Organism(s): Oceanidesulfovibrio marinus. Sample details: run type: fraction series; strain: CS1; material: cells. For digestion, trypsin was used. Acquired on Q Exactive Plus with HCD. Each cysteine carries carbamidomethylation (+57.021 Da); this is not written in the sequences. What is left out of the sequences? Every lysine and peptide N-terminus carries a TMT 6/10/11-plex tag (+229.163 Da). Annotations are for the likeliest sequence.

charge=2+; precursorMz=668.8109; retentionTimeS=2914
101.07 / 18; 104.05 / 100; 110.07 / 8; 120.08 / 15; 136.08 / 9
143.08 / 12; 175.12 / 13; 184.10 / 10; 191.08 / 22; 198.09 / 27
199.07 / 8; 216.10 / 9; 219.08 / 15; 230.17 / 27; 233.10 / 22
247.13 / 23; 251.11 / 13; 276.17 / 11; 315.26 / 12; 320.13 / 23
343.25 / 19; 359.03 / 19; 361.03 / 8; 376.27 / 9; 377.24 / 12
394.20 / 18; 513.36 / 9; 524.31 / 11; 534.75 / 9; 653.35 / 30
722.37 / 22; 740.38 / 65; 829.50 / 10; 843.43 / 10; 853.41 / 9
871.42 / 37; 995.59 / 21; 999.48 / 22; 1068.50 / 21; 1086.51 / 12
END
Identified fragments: 251.11 (y2); 377.24 (b1); 524.31 (b2); 653.35 (b3); 740.38 (b4); 871.42 (b5); 999.48 (b6); 1086.51 (b7); 233.10 (y2-H2O); 320.13 (y3-H2O); 722.37 (b4-H2O); 853.41 (b5-H2O); 1068.50 (b7-H2O); 843.43 (a5); 191.08 (SM-CO internal); 198.09 (QS-H2O internal); 216.10 (QS internal); 219.08 (SM internal); 101.07 (Q immonium); 104.05 (M immonium); 120.08 (F immonium); 230.17 (cleaved tag)
Top hit: FFESMQSMT, almost certain, 99%
Elemental formula: C56[13C]4H90N11[15N]O18S2
Calculated mass: 1335.6042 Da
Precursor mass error: +2.3 ppm
Source protein: Uncharacterized protein (DQK91_14245, A0A6P1ZEN1)
Protein positions: 89-97
Protein's organism: Oceanidesulfovibrio marinus
Observed mass: 1335.607 Da